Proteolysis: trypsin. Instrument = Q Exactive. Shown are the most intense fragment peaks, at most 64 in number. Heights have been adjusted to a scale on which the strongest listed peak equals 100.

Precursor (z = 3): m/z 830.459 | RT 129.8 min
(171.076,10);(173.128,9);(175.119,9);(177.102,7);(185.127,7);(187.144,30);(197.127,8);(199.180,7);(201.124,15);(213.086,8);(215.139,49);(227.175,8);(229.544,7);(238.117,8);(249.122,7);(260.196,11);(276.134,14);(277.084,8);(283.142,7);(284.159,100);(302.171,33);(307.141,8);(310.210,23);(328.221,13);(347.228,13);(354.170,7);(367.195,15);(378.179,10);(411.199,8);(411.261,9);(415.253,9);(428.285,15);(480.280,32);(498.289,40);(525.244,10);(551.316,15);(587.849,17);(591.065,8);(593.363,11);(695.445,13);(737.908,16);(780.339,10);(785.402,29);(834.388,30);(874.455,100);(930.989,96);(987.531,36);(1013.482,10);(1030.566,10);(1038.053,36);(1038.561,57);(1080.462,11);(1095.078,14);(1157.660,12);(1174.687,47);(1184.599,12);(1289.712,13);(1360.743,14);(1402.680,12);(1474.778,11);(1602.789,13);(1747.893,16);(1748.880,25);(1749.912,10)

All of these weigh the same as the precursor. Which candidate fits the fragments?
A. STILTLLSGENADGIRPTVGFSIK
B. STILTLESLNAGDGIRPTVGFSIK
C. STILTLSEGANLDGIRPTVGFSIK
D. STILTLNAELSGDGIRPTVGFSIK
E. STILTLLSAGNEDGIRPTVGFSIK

A (STILTLLSGENADGIRPTVGFSIK).

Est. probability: 0.99
Labelled peaks: 260.196 is y2, 347.228 is y3, 551.316 is y5, 1174.687 is y11, 587.849 is y11^2, 1289.712 is y12, 1360.743 is y13, 1474.778 is y14, 737.908 is y14^2, 1747.893 is y17, 874.455 is y17^2, 930.989 is y18^2, 987.531 is y19^2, 1038.053 is y20^2, 302.171 is b3, 415.253 is b4, 1157.660 is y11-NH3, 171.076 is b2-H2O, 284.159 is b3-H2O, 498.289 is b5-H2O, 173.128 is int. LS-CO, 187.144 is int. TI-CO, 197.127 is int. TI-H2O, 199.180 is int. IL-CO, 201.124 is int. LS, 215.139 is int. TI, 227.175 is int. IL, 310.210 is int. TIL-H2O, 328.221 is int. TIL, 1038.561 is y20^2 isotope